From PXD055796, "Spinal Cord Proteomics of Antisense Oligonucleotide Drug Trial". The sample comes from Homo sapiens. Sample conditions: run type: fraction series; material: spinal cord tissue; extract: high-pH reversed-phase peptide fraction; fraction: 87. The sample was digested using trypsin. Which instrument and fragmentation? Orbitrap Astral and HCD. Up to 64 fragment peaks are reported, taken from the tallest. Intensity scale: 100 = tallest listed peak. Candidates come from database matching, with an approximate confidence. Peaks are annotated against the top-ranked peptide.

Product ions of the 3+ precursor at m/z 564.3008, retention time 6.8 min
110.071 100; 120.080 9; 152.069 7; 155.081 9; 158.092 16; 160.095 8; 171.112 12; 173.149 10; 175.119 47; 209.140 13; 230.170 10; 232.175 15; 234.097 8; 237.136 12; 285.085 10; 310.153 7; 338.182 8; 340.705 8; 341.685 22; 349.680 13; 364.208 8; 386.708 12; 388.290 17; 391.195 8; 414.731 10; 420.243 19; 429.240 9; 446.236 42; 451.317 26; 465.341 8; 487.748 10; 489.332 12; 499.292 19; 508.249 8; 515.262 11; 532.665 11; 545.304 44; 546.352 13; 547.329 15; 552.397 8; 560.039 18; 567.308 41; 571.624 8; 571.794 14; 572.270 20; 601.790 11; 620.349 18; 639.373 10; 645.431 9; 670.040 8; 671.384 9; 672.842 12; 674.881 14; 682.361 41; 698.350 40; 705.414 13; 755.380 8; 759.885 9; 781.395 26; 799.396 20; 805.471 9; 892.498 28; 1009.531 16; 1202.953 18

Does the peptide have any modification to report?
Yes, it is modified: a TMTpro tag on the N-terminus.

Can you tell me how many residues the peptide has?
It contains 12 residues.

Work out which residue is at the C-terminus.
That is arginine (R).

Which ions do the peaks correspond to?
175.12 [y1 +R], 446.24 [y4 +AAE], 545.30 [y5 +V], 682.36 [y6 +H], 341.69 [y6++], 892.50 [y8 +PL], 420.24 [b1 +(tmtpro)-D], 567.31 [b2 +F], 698.35 [b3 +M], 799.40 [b4 +T], 1009.53 [b6 +PL], 158.09 [y1-NH3], 781.40 [b4-H2O], 171.11 [internal-VA], 209.14 [internal-HV-CO], 237.14 [internal-HV], 110.07 [immonium H], 120.08 [immonium F]

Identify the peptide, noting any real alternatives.
- (tmtpro)-DFMTPLHVAAER - firm

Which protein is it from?
Poly [ADP-ribose] polymerase tankyrase-1 (TNKS, O95271), residues 557 to 568.